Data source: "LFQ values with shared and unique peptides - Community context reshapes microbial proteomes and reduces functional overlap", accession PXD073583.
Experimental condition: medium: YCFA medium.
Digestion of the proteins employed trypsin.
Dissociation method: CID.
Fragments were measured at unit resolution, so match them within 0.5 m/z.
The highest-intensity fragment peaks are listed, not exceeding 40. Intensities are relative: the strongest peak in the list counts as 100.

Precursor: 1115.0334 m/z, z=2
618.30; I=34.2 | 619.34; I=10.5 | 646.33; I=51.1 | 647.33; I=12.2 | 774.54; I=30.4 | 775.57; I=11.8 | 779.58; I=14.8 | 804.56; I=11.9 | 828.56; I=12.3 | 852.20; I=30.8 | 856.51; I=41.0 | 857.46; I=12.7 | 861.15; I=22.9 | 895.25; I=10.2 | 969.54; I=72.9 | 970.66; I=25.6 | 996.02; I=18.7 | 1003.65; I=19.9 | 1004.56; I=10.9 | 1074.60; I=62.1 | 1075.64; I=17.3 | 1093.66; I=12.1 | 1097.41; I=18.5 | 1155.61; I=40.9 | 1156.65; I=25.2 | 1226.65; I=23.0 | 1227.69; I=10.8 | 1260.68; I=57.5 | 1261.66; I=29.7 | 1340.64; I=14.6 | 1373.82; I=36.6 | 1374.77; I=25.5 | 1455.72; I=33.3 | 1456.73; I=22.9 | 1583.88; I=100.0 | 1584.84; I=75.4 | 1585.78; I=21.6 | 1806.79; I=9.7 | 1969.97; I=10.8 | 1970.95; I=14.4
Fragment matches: y(6) 774.54; y(8) +ND 1003.65; y(9) +A 1074.60; y(10) +W 1260.68; y(11) +L 1373.82; y(13) +PI 1583.88; y(14)(2+) +H 861.15; b(6) 646.33; b(8) +PI 856.51; b(9) +L 969.54; b(10) +W 1155.61; b(11) +A 1226.65; b(12) +N 1340.64; b(13) +D 1455.72; b(16) +TSY 1806.79; b(17) +Y 1969.97; y(14)-H2O(2+) 852.20; a(6) 618.30; a(8) 828.56; b(6) iso1 647.33; y(6) iso1 775.57; b(8) iso1 857.46; b(9) iso1 970.66; y(8) iso1 1004.56; y(9) iso1 1075.64; b(10) iso1 1156.65; b(11) iso1 1227.69; y(10) iso1 1261.66; y(11) iso1 1374.77; b(13) iso1 1456.73; y(13) iso1 1584.84; b(17) iso1 1970.95
First choice: [-17.0265]-QQGPDHPILWANDTSYYLK (confidence 99%)
Mods: cyclisation to pyroglutamate on the N-terminus
Elemental formula: C103H145N25O31
Calculated mass: 2228.0538 Da
Bonds covered: 10 of 18
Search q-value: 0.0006
Observed mass: 2228.052 Da
Residues the ladder does not order: Q1-D5, P7-I8, T14-Y16, L18-K19